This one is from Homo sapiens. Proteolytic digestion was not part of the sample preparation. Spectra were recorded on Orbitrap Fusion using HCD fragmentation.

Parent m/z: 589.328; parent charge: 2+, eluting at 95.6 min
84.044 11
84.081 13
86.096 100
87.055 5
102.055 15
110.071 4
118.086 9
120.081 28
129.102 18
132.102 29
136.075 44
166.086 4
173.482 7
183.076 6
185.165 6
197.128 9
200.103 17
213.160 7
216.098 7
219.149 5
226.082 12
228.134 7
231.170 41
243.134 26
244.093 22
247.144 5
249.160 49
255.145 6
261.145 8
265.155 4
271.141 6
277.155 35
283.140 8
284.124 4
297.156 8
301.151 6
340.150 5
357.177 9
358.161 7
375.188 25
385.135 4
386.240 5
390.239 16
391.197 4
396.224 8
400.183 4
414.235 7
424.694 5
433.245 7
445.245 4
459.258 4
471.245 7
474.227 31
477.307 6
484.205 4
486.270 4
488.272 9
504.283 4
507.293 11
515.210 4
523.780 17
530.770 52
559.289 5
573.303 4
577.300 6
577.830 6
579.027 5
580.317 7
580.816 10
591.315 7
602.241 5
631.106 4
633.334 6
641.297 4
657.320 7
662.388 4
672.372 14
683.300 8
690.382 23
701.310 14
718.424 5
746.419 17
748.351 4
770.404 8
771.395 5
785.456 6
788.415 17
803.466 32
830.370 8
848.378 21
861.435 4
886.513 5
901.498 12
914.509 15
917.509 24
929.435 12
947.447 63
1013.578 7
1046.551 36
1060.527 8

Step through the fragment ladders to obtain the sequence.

The precursor m/z of 589.328 at charge 2+ translates to a neutral mass of 1176.641 Da.

y series (read from the C-terminus; start 19.018, water plus a proton):
y1 132.102: +113.084 = L/I
y2 261.145: +129.043 = E
y3 375.188: +114.043 = N
y4 488.272: +113.084 = L/I
y(n) 788.415: +300.143 = an unread stretch
y(n) 901.498: +113.083 = L/I
The whole peptide (MH+) lies 276.15 above the last y ion, matching a gap that fits L/I + Y (order open)

The b ions, taken from the N-terminus, build up from a proton (1.007):
b2 277.155: +276.148 = a gap that fits L/I + Y (order open)
b3 390.239: +113.084 = L/I
b(n) 504.283: +114.044 = perhaps N, or G + G
b(n) 591.315: +87.032 = S
b(n) 690.382: +99.067 = V
b(n) 803.466: +113.084 = L/I
b(n) 917.509: +114.043 = N
b(n) 1046.551: +129.042 = E
From the end of the b ladder to the whole peptide (MH+, less water): 113.09 = L/I

The steps fix {276.148}L{114.044}SVLNEL, where a mass stands for residues that they leave open. I and L are not distinguished.

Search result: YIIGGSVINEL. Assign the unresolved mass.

The gap of 276.148 is YI, calculated 276.147.
The gap of 114.044 is GG, calculated 114.043.
Calculated mass 1176.639 Da; observed 1176.641 Da.

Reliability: 99%
Ion assignments: 86.096 = immonium L/I | 249.160 = a(2) | 136.075 = immonium Y | 1046.551 = b(10) | 277.155 = b(2) | 803.466 = b(8) | 132.102 = y(1) | 243.134 = y(2)-18 | 375.188 = y(3) | 917.509 = b(9) | 690.382 = b(7) | 244.093 = NE internal | 788.415 = y(8) | 390.239 = b(3) | 102.055 = immonium E | 672.372 = b(7)-18 | 901.498 = y(9) | 226.082 = NE-18 internal | 84.044 = immonium E-18 | 580.816 = prec-17(2+) | 357.177 = y(3)-18 | 488.272 = y(4) | 261.145 = y(2) | 770.404 = y(8)-18 | 216.098 = NE-28 internal | 580.317 = prec-18(2+) | 228.134 = IN internal | 414.235 = SVIN internal | 213.160 = VI internal | 591.315 = b(6) | 358.161 = y(3)-17 | 471.245 = y(4)-17 | 301.151 = GGSV internal | 785.456 = b(8)-18 | 185.165 = VI-28 internal | 771.395 = y(8)-17 | 87.055 = immonium N | 662.388 = a(7) | 573.303 = b(6)-18 | 504.283 = b(5) | 486.270 = b(5)-18